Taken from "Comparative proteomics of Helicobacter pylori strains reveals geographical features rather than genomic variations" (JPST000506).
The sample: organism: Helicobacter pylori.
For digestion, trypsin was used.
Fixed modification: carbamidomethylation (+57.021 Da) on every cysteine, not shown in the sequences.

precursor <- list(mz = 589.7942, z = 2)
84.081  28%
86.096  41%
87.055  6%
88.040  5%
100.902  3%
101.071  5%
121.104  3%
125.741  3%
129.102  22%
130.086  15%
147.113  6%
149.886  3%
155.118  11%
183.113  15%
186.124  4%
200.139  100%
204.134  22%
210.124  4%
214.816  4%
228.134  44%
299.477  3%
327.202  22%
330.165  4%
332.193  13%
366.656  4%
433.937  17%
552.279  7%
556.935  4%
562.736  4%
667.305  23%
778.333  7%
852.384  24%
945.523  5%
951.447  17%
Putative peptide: NLVGQDGYQGK
Estimated confidence: 99%
Monoisotopic mass: 1177.5728 Da; Precursor mass error: +0.9 ppm; Matched intensity: 83%; Bond coverage: 7 of 10; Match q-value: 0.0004; Residues the ladder does not order: N1-L2, G4-Q5, G7-Y8
Fragment matches: 84.081 [K-NH3 immonium], 86.096 [L/I immonium], 87.055 [a1], 88.040 [D immonium], 101.071 [Q immonium], 129.102 [y1-H2O], 130.086 [y1-NH3], 147.113 [y1], 186.124 [y2-H2O], 200.139 [a2], 204.134 [y2], 210.124 [b2-H2O], 228.134 [b2], 327.202 [b3], 332.193 [y3], 552.279 [y5], 667.305 [y6], 778.333 [y7-NH3], 852.384 [y8], 951.447 [y9]